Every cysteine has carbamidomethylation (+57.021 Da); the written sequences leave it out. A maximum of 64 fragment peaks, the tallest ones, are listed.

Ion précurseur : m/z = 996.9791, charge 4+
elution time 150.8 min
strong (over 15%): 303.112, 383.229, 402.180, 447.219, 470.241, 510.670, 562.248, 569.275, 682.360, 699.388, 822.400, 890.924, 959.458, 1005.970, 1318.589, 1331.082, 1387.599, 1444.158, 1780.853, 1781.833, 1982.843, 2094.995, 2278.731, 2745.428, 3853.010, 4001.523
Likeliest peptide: GNMVLAILTSVLNDESMWETPHTFNPQHFLDQDGK
ID confidence: high, 90%
Competing matches: none
PTMs: none | Share of listed intensity explained: 47% | Bonds covered: 9 of 34 | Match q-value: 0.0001 | Protein match: Cytochrome P450 2J6-like (LOC115591998, A0A671W4Q3) | Position in protein: 396-430 | Protein's organism: Sparus aurata | Residues the ladder does not order: G1-M3, L5-I7, L8-W18, E19-T20, P21-Q27, F29-L30, Q32-K35
Fragment matches: 303.112 (b3), 402.180 (b4), 447.219 (y4), 562.248 (y5), 569.275 (b6-NH3), 682.360 (b7-NH3), 699.388 (b7), 822.400 (y7), 890.924 (y15²⁺), 959.458 (y8), 1005.970 (y17²⁺), 1780.853 (y15)

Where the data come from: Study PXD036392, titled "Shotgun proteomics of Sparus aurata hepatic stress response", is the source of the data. This sample is of Sparus aurata origin. Proteins were subjected to digestion with trypsin. Data acquired on Q Exactive.